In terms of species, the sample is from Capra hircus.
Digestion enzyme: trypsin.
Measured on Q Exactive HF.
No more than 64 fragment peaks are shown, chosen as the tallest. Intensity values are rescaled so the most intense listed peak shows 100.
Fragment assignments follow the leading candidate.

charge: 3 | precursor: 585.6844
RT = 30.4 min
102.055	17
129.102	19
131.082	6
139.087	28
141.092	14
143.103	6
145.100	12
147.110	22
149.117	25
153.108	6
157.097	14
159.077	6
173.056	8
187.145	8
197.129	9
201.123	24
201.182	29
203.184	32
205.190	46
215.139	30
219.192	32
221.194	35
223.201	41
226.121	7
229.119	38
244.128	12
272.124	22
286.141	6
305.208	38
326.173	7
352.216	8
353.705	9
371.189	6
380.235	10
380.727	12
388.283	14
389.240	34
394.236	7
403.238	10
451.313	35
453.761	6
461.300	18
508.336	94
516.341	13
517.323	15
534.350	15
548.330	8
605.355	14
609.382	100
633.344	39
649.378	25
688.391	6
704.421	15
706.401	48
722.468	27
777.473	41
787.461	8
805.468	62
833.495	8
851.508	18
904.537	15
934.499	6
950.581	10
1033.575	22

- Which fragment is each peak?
  102.055 -> E immonium, 272.124 -> int(DGV), 353.705 -> b4²⁺, 371.189 -> int(DGVV), 394.236 -> b5-H2O²⁺, 403.238 -> b5²⁺, 451.313 -> y1, 508.336 -> y2, 516.341 -> b2-H2O, 517.323 -> b2-NH3, 534.350 -> b2, 605.355 -> int(K(itraq8)DG), 609.382 -> y3, 649.378 -> b3, 688.391 -> b4-H2O, 704.421 -> int(K(itraq8)DGV), 706.401 -> b4, 722.468 -> y4, 777.473 -> a5, 787.461 -> b5-H2O, 805.468 -> b5, 833.495 -> y5-H2O, 851.508 -> y5, 904.537 -> b6, 950.581 -> y6, 1033.575 -> b7

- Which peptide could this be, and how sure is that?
    TK(itraq8)DGVVEITGK(itraq8) (0.99)